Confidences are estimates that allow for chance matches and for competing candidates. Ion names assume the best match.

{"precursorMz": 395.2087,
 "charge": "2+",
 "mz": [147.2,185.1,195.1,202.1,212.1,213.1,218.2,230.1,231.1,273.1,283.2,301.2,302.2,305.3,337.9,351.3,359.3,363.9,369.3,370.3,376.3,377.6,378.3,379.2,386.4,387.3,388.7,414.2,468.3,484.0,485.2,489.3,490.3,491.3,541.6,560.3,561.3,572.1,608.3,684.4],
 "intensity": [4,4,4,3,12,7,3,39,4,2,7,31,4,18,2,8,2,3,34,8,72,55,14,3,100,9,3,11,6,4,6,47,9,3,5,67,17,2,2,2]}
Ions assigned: {"147.2": "y1 +K", "218.2": "y2 +A", "305.3": "y3 +S", "376.3": "y4 +A", "489.3": "y5 +L", "560.3": "y6 +A", "230.1": "b2 +DN", "301.2": "b3 +A", "414.2": "b4 +L", "485.2": "b5 +A", "359.3": "y4-NH3", "212.1": "b2-H2O", "283.2": "b3-H2O", "468.3": "b5-NH3", "202.1": "a2", "273.1": "a3", "386.4": "parent-H2O(2+)", "490.3": "y5 M+1", "561.3": "y6 M+1"}
Suggested sequence: DNALASAK
Assignment confidence: 99%
Mods: none
Theoretical neutral mass: 788.4028 Da
Precursor error: +0.0 ppm
Matched intensity: 72%
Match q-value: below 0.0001
Precursor neutral mass: 788.403 Da

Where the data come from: The study covers Bathymodiolus thermophilus and Bathymodiolus azoricus. The sample: material: gill tissue. The proteins underwent trypsin digestion. Low-resolution MS/MS; allow 0.5 m/z on fragment masses.